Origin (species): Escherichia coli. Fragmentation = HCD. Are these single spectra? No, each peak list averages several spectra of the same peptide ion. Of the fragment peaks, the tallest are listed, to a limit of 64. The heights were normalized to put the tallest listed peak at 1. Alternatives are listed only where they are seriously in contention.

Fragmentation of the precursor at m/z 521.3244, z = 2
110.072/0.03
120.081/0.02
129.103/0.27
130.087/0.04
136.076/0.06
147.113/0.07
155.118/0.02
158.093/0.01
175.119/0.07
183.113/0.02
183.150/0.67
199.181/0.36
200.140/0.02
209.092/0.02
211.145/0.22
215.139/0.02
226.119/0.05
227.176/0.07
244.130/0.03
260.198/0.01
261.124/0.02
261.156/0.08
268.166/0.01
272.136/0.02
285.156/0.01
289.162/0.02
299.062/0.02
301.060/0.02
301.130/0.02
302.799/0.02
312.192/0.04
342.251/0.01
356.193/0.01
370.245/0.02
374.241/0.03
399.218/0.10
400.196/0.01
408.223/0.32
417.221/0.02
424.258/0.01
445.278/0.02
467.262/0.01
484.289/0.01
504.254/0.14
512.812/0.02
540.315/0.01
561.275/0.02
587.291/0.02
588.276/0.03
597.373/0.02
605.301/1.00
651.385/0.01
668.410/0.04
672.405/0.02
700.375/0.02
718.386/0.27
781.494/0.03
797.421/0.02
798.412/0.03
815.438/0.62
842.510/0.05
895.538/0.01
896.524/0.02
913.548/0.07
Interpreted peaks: {"147.113": "y1 +K", "261.156": "y2 +N", "374.241": "y3 +L", "445.278": "y4 +A", "672.405": "y6 +NL", "842.510": "y8 +GI", "913.548": "y9 +A", "200.140": "b2 +KA", "370.245": "b4 +GI", "484.289": "b5 +N", "597.373": "b6 +L", "668.410": "b7 +A", "781.494": "b8 +L", "895.538": "b9 +N", "129.103": "y1-H2O", "130.087": "y1-NH3", "244.130": "y2-NH3", "896.524": "y9-NH3", "183.113": "b2-NH3", "467.262": "b5-NH3", "651.385": "b7-NH3", "342.251": "a4", "512.812": "parent-NH3++"}
ID: KAGINLALNK
Chance of being right: 90%
Also possible: none
Elemental formula: C46H84N14O13 | Calculated mass: 1040.6342 Da | Share of listed intensity explained: 17% | Stretches of unproven order: G3-I4